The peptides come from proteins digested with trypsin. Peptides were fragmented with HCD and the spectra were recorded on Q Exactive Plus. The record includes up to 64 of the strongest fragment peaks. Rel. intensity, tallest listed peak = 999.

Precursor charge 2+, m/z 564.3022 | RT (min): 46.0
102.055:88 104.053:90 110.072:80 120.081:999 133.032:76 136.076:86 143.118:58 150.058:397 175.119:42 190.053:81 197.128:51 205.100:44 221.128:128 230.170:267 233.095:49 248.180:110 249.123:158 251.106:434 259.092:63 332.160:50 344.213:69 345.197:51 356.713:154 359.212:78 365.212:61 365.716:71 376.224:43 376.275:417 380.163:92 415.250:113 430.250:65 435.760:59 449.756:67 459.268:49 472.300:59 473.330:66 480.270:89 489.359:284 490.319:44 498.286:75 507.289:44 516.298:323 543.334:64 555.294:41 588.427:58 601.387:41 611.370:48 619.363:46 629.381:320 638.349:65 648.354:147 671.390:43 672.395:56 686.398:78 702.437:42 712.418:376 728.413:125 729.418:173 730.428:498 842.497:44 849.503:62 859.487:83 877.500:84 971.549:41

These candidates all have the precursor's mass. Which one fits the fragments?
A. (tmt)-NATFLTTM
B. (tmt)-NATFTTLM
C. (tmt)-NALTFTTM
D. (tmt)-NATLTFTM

It is D, (tmt)-NATLTFTM.

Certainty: confident
Assigned peaks: 104.053 = immonium M, 120.081 = immonium F, 150.058 = y1, 221.128 = int. TF-CO, 230.170 = cleaved tag, 233.095 = y2-H2O, 249.123 = int. TF, 251.106 = y2, 344.213 = b1, 380.163 = y3-H2O, 415.250 = b2, 498.286 = b3-H2O, 516.298 = b3, 555.294 = p-H2O++, 601.387 = a4, 611.370 = b4-H2O, 629.381 = b4, 702.437 = a5, 712.418 = b5-H2O, 730.428 = b5, 849.503 = a6, 859.487 = b6-H2O, 877.500 = b6